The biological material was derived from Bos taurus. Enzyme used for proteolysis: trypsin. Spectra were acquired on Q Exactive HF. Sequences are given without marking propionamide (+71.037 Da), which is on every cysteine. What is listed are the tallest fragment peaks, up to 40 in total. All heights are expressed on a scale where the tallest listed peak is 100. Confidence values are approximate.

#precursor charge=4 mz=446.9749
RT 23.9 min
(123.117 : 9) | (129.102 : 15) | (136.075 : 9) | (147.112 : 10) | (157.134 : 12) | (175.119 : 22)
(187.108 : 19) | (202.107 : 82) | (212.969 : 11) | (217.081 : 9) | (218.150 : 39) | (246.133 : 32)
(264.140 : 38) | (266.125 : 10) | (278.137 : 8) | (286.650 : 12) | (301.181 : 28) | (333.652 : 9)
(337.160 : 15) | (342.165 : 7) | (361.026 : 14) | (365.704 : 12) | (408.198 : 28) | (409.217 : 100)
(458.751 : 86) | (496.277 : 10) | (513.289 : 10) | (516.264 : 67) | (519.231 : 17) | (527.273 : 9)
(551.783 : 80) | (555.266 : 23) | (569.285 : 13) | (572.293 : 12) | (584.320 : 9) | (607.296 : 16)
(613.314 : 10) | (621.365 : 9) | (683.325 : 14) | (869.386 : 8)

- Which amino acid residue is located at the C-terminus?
  Residue: arginine (R).

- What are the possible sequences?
  GAHAAFQADVSEAGAARR (99%)

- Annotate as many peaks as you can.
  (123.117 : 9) ? | (129.102 : 15) ? | (136.075 : 9) ? | (147.112 : 10) ? | (157.134 : 12) ? | (175.119 : 22) y1
(187.108 : 19) int. VS | (202.107 : 82) ? | (212.969 : 11) ? | (217.081 : 9) int. SE | (218.150 : 39) ? | (246.133 : 32) ?
(264.140 : 38) ? | (266.125 : 10) b3 | (278.137 : 8) b6^2 | (286.650 : 12) ? | (301.181 : 28) y6^2 | (333.652 : 9) b7-NH3^2
(337.160 : 15) b4 | (342.165 : 7) b7^2 | (361.026 : 14) ? | (365.704 : 12) y7^2 | (408.198 : 28) b5 | (409.217 : 100) y8^2
(458.751 : 86) y9^2 | (496.277 : 10) ? | (513.289 : 10) y5-NH3 | (516.264 : 67) y10^2 | (519.231 : 17) ? | (527.273 : 9) a6
(551.783 : 80) y11^2 | (555.266 : 23) b6 | (569.285 : 13) ? | (572.293 : 12) ? | (584.320 : 9) y6-NH3 | (607.296 : 16) y12-NH3^2
(613.314 : 10) ? | (621.365 : 9) ? | (683.325 : 14) b7 | (869.386 : 8) b9

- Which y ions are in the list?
  y1, y6, y7, y8, y9, y10 and y11.

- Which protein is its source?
  (3R)-3-hydroxyacyl-CoA dehydrogenase (HSD17B8, A0AAF6DLJ3), residues 65 to 82.

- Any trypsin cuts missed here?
  The peptide has 1, after R17.

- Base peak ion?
  Peak at m/z 409.217, assigned y8^2: the last 8 residues (SEAGAARR), charge 2+.